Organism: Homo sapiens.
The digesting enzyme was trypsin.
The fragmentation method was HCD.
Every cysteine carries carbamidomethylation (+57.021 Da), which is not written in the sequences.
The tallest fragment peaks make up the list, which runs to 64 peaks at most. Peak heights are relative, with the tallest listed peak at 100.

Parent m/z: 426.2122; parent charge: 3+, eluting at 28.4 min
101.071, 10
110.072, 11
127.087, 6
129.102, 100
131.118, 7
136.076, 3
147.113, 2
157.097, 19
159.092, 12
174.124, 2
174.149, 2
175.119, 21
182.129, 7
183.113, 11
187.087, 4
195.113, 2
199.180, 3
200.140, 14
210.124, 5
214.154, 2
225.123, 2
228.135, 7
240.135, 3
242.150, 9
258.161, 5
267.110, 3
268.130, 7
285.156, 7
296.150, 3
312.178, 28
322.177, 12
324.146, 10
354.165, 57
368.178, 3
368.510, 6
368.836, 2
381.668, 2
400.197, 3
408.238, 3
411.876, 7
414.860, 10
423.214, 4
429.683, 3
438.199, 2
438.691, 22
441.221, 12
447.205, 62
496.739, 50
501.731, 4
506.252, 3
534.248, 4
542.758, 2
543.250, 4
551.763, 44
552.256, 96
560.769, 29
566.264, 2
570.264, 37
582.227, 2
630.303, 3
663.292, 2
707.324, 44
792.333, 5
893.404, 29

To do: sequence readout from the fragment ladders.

Since the precursor at m/z 426.2122 has charge 3+, its neutral mass is 1275.615 Da.

The y series goes from the C-terminus, and its starting value is water plus a proton (19.018):
y1 175.119: +156.101 = R
y2 312.178: +137.059 = H
y3 441.221: +129.043 = E
y4 570.264: +129.043 = E
y5 707.324: +137.060 = H
y6 893.404: +186.080 = W
From the last y ion to the intact peptide (MH+): 383.22 = unidentified residues

b series read N-terminus first; origin at a proton (1.007):
b(n) 157.097: +156.090 = possibly R, or G + V
b(n) 285.156: +128.059 = Q

b 285.156 plus y 893.404 differs from the neutral mass plus two protons by 99.07 = V

From these steps alone: <156.090>QVWHEEHR.

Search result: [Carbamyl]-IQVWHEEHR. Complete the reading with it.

[Carbamyl]-I accounts for the 156.090 gap (calc. 156.090).
Peptide mass: 1275.611 Da (calculated).

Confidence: secure, 99%
Assigned peaks:
- y1, 175.119
- y2, 312.178
- y3, 441.221
- y4, 570.264
- y5, 707.324
- y5^2, 354.165
- y6, 893.404
- y6^2, 447.205
- y7^2, 496.739
- y8^2, 560.769
- b1, 157.097
- b2, 285.156
- b8^2, 551.763
- y3-18, 423.214
- y4-18, 552.256
- y6-18^2, 438.199
- y6-17^2, 438.691
- b2-17, 268.130
- b8-18^2, 542.758
- b8-17^2, 543.250
- a1, 129.102
- internal QV-28, 200.140
- internal QV, 228.135
- internal HE, 267.110
- internal WH-28, 296.150
- internal WH, 324.146
- internal WHEE, 582.227
- Imm-Q, 101.071
- Imm-H, 110.072
- Imm-W, 159.092